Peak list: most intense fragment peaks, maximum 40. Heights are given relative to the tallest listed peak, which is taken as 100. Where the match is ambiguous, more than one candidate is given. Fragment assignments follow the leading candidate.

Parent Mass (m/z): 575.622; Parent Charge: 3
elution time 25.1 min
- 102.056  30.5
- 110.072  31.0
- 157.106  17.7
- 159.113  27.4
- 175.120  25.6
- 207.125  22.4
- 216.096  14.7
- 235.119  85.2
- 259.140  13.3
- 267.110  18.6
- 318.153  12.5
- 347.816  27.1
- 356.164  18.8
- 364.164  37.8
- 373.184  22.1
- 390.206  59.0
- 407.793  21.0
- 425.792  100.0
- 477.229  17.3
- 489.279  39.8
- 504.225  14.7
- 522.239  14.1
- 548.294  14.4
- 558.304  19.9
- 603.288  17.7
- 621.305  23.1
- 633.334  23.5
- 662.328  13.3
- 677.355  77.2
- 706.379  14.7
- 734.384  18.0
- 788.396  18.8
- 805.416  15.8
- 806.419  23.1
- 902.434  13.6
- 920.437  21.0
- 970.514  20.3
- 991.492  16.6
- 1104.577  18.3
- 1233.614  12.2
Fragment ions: 175.120 (y1), 390.206 (y3), 489.279 (y4), 677.355 (y6), 920.437 (y8), 991.492 (y9), 1104.577 (y10), 1233.614 (y11), 621.305 (b6), 734.384 (b7), 805.416 (b8), 259.140 (y2-NH3), 373.184 (y3-NH3), 558.304 (y5-H2O), 788.396 (y7-H2O), 603.288 (b6-H2O), 902.434 (b9-NH3), 207.125 (int(PH-CO)), 235.119 (int(PH)), 267.110 (int(HE)), 364.164 (int(PHE)), 662.328 (int(PHEIAN)), 102.056 (E immonium), 110.072 (H immonium)
Peptide call: VGTPHEIANETSVNTR
Probability: 99%
Modified residues: none | Elemental formula: C71H117N23O27 | Bonds covered: 8 of 15 | Observed mass: 1723.844 Da

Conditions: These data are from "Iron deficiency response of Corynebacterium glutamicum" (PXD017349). The analysed material came from Corynebacterium glutamicum ATCC 13032. Protein cleavage by trypsin. The mass spectrometer was TripleTOF 6600.